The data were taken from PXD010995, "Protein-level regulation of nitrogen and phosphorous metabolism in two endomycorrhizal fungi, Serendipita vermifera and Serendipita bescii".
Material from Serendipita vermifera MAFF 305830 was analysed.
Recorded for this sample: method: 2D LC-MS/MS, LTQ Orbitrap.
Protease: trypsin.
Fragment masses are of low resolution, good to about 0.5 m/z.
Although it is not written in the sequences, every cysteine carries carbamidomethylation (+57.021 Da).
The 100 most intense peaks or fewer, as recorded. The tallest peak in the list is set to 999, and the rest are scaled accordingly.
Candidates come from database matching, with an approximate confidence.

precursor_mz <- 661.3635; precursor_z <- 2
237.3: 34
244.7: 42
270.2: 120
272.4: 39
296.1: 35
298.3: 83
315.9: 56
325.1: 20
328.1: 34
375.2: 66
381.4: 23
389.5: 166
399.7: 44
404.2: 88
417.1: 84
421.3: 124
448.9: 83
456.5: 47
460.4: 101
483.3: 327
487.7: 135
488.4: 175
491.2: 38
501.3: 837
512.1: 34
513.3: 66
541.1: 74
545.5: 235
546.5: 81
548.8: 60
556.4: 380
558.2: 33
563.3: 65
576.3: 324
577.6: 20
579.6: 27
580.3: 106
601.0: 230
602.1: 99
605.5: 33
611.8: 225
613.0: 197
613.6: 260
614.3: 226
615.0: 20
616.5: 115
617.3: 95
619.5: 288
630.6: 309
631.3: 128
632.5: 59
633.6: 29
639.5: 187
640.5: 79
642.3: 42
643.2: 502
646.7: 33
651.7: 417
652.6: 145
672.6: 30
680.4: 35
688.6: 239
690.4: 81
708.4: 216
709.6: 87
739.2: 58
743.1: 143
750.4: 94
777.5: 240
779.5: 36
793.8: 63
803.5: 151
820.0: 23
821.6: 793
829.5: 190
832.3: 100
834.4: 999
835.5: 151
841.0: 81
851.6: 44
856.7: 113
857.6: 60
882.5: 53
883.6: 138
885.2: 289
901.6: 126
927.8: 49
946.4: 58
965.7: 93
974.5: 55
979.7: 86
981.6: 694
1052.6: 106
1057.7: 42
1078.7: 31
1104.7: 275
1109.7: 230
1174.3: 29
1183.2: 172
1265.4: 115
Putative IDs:
1) GLVAFGYIPADAK | 0.99
Mods: none
Chemical formula: C63H96N14O17
Theoretical neutral mass: 1320.7078 Da
Precursor error: +3.5 ppm
From protein: Phytase-like domain-containing protein (M408DRAFT_6128, A0A0C3BKR2)
Residues: 48-60
Taxon: Serendipita vermifera
Neutral mass: 1320.712 Da
Order not fixed by the main ion series: G1-L2, A10-D11, A12-K13
Identified fragments: b3 at 270.2, y7^2 at 389.5, y4 at 404.2, a5 at 460.4, y5-18 at 483.3, b5 at 488.4, y5 at 501.3, b6 at 545.5, b6+i at 546.5, y11^2 at 576.3, y6 at 614.3, b7-18 at 690.4, b7 at 708.4, y7 at 777.5, b8-18 at 803.5, b8 at 821.6, y8 at 834.4, y8+i at 835.5, y9 at 981.6, y10 at 1052.6, b11 at 1104.7